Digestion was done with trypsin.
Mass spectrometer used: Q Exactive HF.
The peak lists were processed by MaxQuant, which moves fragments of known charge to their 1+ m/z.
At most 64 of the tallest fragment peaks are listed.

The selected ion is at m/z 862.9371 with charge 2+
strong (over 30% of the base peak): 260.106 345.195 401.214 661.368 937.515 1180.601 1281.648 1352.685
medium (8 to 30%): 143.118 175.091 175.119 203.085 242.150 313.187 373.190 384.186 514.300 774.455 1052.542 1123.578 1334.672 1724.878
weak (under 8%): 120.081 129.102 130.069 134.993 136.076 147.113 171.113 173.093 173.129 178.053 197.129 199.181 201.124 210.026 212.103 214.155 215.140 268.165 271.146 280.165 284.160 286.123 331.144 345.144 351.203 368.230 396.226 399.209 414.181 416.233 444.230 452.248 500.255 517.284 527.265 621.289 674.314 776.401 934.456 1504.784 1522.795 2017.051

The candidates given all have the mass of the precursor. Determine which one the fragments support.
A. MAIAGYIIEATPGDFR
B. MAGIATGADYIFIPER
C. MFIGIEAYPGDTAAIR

The answer is B, MAGIATGADYIFIPER.

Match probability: 0.99
Interpreted peaks:
y12: 1352.69
y3: 401.21
y11: 1281.65
b3: 260.11
y10: 1180.60
a4: 345.20
y7: 937.52
y5: 661.37
b2: 203.09
y8: 1052.54
y1: 175.12
y4: 514.30
y6: 774.46
y9: 1123.58
internal GI-CO: 143.12
internal AGI: 242.15
y12-H2O: 1334.67
internal AGIA: 313.19
a2: 175.09
b4: 373.19
precursor: 1724.88
y3-NH3: 384.19
y14: 1522.80
a5: 416.23
imm(F): 120.08
internal GI: 171.11
imm(Y): 136.08
b5: 444.23
b6-H2O: 527.27
y14-H2O: 1504.78
internal TGAD: 345.14
internal AT: 173.09